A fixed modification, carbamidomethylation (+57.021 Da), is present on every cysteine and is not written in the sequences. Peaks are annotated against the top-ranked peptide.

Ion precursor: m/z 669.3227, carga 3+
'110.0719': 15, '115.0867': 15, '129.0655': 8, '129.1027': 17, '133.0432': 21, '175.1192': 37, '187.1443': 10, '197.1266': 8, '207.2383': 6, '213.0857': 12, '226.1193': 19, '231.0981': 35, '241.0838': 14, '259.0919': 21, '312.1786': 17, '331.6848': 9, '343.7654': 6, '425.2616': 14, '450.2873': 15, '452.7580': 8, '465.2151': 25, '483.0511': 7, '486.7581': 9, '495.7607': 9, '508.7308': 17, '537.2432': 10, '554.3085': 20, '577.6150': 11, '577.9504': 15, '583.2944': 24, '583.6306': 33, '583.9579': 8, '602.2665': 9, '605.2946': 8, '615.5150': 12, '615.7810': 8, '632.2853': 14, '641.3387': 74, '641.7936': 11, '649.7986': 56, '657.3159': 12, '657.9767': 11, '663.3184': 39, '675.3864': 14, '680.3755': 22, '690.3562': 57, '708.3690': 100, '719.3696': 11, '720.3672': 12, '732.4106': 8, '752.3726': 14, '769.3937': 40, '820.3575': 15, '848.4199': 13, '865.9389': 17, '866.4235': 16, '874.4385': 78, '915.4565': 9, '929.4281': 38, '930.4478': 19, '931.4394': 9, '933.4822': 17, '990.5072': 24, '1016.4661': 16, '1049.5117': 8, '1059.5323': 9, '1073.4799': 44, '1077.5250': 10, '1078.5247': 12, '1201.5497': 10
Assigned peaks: 110.0719 = imm. H | 133.0432 = imm. C(cam) | 175.1192 = y(1) | 226.1193 = int(PQ) | 231.0981 = a(2) | 241.0838 = b(2)-H2O | 259.0919 = b(2) | 312.1786 = y(2) | 425.2616 = y(3) | 465.2151 = y(7)^2 | 486.7581 = b(9)-H2O^2 | 495.7607 = b(9)^2 | 508.7308 = y(8)^2 | 537.2432 = y(9)^2 | 554.3085 = y(4) | 583.2944 = y(15)^3 | 583.6306 = y(15)^3 M+1 | 641.3387 = y(5) | 649.7986 = y(11)^2 | 663.3184 = prec-H2O^3 | 680.3755 = a(6) | 690.3562 = b(6)-H2O | 708.3690 = b(6) | 752.3726 = y(6)-NH3 | 769.3937 = y(6) | 865.9389 = y(15)-NH3^2 | 874.4385 = y(15)^2 | 915.4565 = b(8)-H2O | 929.4281 = y(7) | 930.4478 = y(16)-NH3^2 | 933.4822 = b(8) | 990.5072 = b(9) | 1016.4661 = y(8) | 1059.5323 = b(10)-H2O | 1073.4799 = y(9) | 1077.5250 = b(10) | 1078.5247 = b(10) M+1 | 1201.5497 = y(10)
Interpretation: EEPRPVPQGSCQSELHR
P(correct): 99%
Runners-up: nothing close
Mods: only the fixed ones
Elemental formula: C82H132N28O29S
Precursor error: +1.3 ppm
Matched intensity: 75%
Bond coverage: 12 of 16
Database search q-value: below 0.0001
Species: Mus musculus
Neutral mass: 2004.946 Da
Order not fixed by the main ion series: P3-V6

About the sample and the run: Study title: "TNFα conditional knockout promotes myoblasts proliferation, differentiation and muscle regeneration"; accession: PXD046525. The sample was prepared from Mus musculus. Sample conditions: material: primary myoblasts; genotype: floxed control (Tnf flox); time: 2 days differentiation; extract: cytoplasmic protein fraction. Cleavage enzyme: trypsin. Fragmentation was carried out by HCD, with Orbitrap Exploris 480 as the instrument.